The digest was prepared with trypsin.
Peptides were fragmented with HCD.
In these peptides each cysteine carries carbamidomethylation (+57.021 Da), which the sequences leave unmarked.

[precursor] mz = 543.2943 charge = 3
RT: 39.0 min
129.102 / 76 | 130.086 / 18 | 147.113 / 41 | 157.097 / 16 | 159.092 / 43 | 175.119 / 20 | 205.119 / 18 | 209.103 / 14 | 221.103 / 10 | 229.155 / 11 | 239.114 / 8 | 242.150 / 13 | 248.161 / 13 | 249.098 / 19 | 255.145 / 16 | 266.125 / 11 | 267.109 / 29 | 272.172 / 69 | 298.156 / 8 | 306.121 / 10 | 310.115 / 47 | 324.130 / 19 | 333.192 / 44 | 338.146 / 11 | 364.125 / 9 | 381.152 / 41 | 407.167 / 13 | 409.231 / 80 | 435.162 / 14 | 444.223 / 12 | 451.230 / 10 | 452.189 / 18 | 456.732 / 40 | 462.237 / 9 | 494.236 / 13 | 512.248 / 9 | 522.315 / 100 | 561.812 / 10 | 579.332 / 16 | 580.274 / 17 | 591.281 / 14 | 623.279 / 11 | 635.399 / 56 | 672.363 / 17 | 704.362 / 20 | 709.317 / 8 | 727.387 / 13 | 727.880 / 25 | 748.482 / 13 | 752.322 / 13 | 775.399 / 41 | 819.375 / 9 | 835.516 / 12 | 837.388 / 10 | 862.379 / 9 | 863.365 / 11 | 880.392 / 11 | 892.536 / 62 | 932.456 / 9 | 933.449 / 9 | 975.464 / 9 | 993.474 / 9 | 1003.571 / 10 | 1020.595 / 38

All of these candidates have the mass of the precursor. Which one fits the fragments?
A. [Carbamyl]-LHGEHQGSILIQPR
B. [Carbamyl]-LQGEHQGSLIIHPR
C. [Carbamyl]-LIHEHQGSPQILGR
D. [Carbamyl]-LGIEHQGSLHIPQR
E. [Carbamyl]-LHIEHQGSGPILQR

Option B. The b and y ions that match come to 4 for A, 16 for B, 3 for C, 3 for D and 3 for E.

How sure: very strong, 99%
Fragment ions:
m/z 175.12: y1+
m/z 272.17: y2+
m/z 409.23: y3+
m/z 205.12: y3++
m/z 522.32: y4+
m/z 635.40: y5+
m/z 748.48: y6+
m/z 835.52: y7+
m/z 892.54: y8+
m/z 1020.60: y9+
m/z 579.33: y10++
m/z 672.36: y12++
m/z 157.10: b1+
m/z 880.39: b8+
m/z 993.47: b9+
m/z 727.39: b13++
m/z 255.15: y2-NH3+
m/z 1003.57: y9-NH3+
m/z 727.88: y13-NH3++
m/z 862.38: b8-H2O+
m/z 863.37: b8-NH3+
m/z 975.46: b9-H2O+
m/z 129.10: a1+
m/z 239.11: internal EH-CO
m/z 249.10: internal EH-H2O
m/z 266.13: internal HQ
m/z 267.11: internal EH
m/z 306.12: internal GEH-H2O
m/z 324.13: internal GEH
m/z 452.19: internal QGEH